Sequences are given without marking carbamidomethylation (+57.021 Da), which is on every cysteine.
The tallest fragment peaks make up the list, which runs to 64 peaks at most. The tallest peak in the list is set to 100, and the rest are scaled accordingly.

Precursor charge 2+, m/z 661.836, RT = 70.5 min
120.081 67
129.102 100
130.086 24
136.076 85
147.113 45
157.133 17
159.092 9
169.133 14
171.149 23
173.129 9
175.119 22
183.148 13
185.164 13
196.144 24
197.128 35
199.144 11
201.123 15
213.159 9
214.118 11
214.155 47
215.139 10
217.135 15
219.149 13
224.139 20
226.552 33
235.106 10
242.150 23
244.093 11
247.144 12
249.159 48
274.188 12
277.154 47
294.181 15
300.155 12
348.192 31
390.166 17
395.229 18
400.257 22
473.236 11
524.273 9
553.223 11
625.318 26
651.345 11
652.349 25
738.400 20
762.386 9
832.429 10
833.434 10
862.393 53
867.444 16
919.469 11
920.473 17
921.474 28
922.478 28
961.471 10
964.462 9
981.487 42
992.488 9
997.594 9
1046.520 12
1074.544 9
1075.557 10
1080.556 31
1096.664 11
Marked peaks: y1-H2O+ (129.102); y1-NH3+ (130.086); imm(Y) (136.076); y1+ (147.113); a2+ (249.159); b2+ (277.154); b3+ (348.192); int. PYE (390.166); y3+ (473.236); b7-H2O+ (832.429); b7-H2O+ isotope (833.434); y6+ (862.393); y8+ (1046.520)
Top hit: LYAIPYEYYK (confident)
Modified residues: none; Calculated monoisotopic mass: 1321.6594 Da; Intensity explained: 35%; Backbone bonds with an ion: 5 of 9; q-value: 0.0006; Protein match: Acetate kinase (ackA, H9UAT5); Species: Fervidobacterium pennivorans; Neutral mass: 1321.657 Da; Specificity: one end was not made by the enzyme; Order not shown by the fragments: L1-Y2, P5-E7

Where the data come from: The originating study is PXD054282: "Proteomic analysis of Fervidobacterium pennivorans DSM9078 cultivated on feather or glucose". The analysed material came from Fervidobacterium pennivorans DSM 9078. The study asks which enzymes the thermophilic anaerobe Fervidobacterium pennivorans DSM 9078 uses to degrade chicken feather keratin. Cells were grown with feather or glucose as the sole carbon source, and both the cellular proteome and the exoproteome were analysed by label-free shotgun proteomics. Conditions of this sample: strain: DSM 9078; genome: CP003260. Proteins were cut into peptides with trypsin. Spectra were acquired on Orbitrap Exploris 480.